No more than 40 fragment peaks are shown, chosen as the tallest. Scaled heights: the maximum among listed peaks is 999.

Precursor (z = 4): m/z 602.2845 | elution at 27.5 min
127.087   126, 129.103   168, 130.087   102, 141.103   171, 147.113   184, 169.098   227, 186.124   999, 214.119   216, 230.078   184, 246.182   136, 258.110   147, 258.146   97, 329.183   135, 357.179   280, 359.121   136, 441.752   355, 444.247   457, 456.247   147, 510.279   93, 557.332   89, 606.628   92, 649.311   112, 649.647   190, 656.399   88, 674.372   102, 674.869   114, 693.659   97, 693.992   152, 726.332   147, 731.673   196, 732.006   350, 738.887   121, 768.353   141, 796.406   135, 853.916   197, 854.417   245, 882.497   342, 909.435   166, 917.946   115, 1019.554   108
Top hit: NVNDEQDDEAEKHPEVLPAEK [99%]
Mods: none
Mass error: +4.4 ppm
Backbone bonds with an ion: 13 of 20
From protein: RalBP1-associated Eps domain-containing protein 1 (REPS1, Q96D71)
Measured neutral mass: 2405.109 Da
Labelled peaks: y1-H2O 129.103, y1-NH3 130.087, int. PA-CO 141.103, y1 147.113, int. PA 169.098, a2 186.124, b2 214.119, int. ND 230.078, int. EQ 258.110, y2-H2O 258.146, y3-H2O 329.183, int. NDE 359.121, y8++ 441.752, y4 444.247, y9++ 510.279, y5 557.332, y6 656.399, y12++ 674.372, y12++ 13C 674.869, y18+++ 693.659, y18+++ 13C 693.992, y19+++ 731.673, y19+++ 13C 732.006, y13++ 738.887, y14++ 796.406, y15++ 853.916, y15++ 13C 854.417, y8 882.497, y16-NH3++ 909.435, y16++ 917.946, y9 1019.554

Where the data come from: The sample was taken from Homo sapiens. Fragmentation: HCD.